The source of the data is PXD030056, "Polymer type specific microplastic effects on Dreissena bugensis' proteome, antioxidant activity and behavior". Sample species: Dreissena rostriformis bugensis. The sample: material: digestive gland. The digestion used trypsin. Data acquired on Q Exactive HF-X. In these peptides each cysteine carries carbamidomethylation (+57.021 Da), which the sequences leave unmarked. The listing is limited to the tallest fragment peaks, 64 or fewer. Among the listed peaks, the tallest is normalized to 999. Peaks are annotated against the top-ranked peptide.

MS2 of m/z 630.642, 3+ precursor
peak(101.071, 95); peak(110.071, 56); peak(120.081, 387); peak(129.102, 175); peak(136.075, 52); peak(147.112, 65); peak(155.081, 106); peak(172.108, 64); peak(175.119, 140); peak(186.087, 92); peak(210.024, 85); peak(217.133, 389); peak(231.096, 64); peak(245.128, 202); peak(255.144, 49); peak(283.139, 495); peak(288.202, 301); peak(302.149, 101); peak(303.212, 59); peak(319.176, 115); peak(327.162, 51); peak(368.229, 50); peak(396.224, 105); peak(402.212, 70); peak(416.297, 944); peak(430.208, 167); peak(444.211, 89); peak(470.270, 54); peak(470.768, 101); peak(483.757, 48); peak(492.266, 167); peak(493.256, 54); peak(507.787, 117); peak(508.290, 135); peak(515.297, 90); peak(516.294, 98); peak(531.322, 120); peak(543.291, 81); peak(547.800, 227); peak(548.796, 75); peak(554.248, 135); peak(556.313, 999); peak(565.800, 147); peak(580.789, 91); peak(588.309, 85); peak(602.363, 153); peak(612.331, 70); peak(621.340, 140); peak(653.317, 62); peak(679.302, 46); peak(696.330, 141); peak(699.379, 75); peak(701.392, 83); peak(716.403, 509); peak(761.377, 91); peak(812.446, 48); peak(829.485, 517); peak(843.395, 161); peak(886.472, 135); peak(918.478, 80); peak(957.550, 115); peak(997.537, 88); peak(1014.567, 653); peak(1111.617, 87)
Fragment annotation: 175.119 = y1 +R; 761.377 = y6; 554.248 = b4; 653.317 = b5 +V; 327.162 = b5 2+; 444.211 = b7 2+ +FS; 110.071 = imm. H; 120.081 = imm. F
Putative peptide: MREHVFSEIDLDKDR (prob. 90%)
Modifications: none
Formula: C80H128N24O27S
Cleavages seen: 5 of 14
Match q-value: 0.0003
Protein: EF-hand domain-containing protein (DPMN_012851, A0A9D4N384)
Residues: 289-303
Precursor neutral mass: 1888.904 Da
Stretches of unproven order: M1-H4, F6-S7, E8-I9, D10-D14
Likely co-fragmented peptide: FPGQLNADLRK (2+), giving 147.112 = y1; 245.128 = b2; 302.149 = b3; 303.212 = y2; 416.297 = y3; 430.208 = b4; 531.322 = y4; 543.291 = b5; 602.363 = y5; 716.403 = y6; 829.485 = y7; 843.395 = b8; 957.550 = y8; 1014.567 = y9; 1111.617 = y10